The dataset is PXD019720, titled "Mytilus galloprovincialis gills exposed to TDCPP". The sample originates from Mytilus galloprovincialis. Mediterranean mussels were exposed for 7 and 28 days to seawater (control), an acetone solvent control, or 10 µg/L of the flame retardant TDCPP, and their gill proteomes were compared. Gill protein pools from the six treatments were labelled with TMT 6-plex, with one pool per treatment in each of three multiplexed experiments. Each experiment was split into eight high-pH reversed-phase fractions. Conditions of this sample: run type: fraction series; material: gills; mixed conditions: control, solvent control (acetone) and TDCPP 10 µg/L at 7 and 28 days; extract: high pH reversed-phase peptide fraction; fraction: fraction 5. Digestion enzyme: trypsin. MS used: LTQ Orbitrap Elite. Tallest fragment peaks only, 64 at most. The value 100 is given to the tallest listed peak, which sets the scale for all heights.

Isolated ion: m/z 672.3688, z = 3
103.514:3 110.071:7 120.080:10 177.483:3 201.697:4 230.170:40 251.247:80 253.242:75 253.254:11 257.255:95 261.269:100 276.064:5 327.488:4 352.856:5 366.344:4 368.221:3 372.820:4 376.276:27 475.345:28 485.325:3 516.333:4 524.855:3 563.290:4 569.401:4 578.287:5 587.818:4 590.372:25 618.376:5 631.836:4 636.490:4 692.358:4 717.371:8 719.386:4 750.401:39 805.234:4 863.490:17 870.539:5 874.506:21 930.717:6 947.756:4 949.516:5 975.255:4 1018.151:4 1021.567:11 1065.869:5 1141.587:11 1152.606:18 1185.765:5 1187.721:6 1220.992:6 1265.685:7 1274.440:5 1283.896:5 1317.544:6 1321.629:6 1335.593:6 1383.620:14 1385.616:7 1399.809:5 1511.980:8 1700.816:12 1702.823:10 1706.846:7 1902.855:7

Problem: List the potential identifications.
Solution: [TMT6plex]-K[TMT6plex]DGDFMLC[Carbamidomethyl]DVK[TMT6plex] (confidence 99%)

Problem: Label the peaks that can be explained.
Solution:
| m/z | ion |
|---|---|
| 120.08 | immonium F |
| 230.17 | intact tag |
| 376.28 | y1 |
| 475.35 | y2 |
| 590.37 | y3 |
| 750.40 | y4 |
| 863.49 | y5 |
| 874.51 | b4 |
| 1021.57 | b5 |
| 1141.59 | y7 |
| 1152.61 | b6 |
| 1265.69 | b7 |

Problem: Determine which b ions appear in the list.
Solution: b4, b5, b6 and b7.

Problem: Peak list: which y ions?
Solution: y1, y2, y3, y4, y5 and y7.

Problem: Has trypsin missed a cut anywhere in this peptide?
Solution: The peptide has 1, after K1.